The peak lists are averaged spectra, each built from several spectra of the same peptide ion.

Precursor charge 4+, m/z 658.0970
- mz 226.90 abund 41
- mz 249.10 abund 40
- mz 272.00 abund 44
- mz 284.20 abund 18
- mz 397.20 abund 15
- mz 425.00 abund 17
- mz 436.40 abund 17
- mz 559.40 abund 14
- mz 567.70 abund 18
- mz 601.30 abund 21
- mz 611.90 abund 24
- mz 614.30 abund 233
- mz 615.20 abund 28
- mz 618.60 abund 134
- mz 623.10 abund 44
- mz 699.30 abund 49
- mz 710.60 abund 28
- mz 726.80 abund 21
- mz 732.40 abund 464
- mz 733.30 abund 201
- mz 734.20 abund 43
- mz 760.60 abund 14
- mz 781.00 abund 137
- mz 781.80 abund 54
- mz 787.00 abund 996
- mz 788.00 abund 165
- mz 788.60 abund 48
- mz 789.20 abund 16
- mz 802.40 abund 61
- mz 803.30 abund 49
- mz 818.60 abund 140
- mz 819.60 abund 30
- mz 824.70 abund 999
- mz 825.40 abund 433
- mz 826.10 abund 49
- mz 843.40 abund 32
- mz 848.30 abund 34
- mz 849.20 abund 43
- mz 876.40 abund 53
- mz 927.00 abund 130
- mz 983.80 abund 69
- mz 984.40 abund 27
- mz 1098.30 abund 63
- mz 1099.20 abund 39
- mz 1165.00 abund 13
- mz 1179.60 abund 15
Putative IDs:
- SALYTELTFIAEHISAWEAVLHK (confidence 99%)
Molecular formula: C123H185N29O35
Matched intensity: 57%
From protein: V-type proton ATPase subunit a (vph1, O13742)
Residues: 307-329
Fragment ions: 824.70 y21³⁺; 787.00 y20³⁺; 732.40 y19³⁺; 818.60 y21-H2O³⁺; 781.00 y20-H2O³⁺; 1098.30 y19²⁺; 802.40 y14²⁺; 272.00 b3; 848.30 y22³⁺; 710.60 y12²⁺

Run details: The sample comes from Schizosaccharomyces pombe. Fragment ions were generated by CID. The fragment scans are low resolution (about ±0.5 m/z).